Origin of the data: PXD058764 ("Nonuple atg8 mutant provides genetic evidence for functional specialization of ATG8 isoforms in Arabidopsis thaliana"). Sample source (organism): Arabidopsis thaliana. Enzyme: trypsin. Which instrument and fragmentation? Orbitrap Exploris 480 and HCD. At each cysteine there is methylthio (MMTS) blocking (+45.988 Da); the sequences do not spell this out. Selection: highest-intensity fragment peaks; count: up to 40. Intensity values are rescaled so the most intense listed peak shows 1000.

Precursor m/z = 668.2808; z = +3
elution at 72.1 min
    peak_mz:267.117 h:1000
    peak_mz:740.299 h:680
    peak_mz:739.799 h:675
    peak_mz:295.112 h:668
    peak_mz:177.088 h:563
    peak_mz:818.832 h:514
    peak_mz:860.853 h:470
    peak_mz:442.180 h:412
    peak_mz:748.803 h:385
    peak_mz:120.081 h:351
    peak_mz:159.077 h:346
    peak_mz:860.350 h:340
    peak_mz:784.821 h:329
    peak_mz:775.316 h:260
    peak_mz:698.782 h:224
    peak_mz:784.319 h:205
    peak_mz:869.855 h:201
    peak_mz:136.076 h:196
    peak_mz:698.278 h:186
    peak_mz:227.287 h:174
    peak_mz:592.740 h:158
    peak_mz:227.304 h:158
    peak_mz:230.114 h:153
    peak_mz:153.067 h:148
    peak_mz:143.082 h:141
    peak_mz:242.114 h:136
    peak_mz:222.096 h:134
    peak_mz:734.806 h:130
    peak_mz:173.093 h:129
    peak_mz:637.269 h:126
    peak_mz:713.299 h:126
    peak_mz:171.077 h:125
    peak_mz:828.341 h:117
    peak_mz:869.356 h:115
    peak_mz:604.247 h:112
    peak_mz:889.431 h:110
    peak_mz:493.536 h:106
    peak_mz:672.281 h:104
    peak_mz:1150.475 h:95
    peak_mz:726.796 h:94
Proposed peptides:
1. MYFLTAHHCGMGTASTAAS, fairly confident
Chemical formula: C84H127N23O26S4 | Backbone bonds with an ion: 8 of 18 | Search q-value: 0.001
Explained peaks: 120.081 = immonium F, 136.076 = immonium Y, 143.082 = internal AA, 159.077 = y2-H2O, 173.093 = internal TA, 177.088 = y2, 230.114 = y3-H2O, 267.117 = a2, 295.112 = b2, 442.180 = b3, 604.247 = b10²⁺, 698.278 = b12²⁺, 698.782 = b12²⁺ 13C, 739.799 = b13-H2O²⁺, 740.299 = b13-H2O²⁺ 13C, 748.803 = b13²⁺, 775.316 = b14-H2O²⁺, 784.319 = b14²⁺, 784.821 = b14²⁺ 13C, 818.832 = b15-H2O²⁺, 869.356 = b16-H2O²⁺, 869.855 = b16-H2O²⁺ 13C, 1150.475 = b9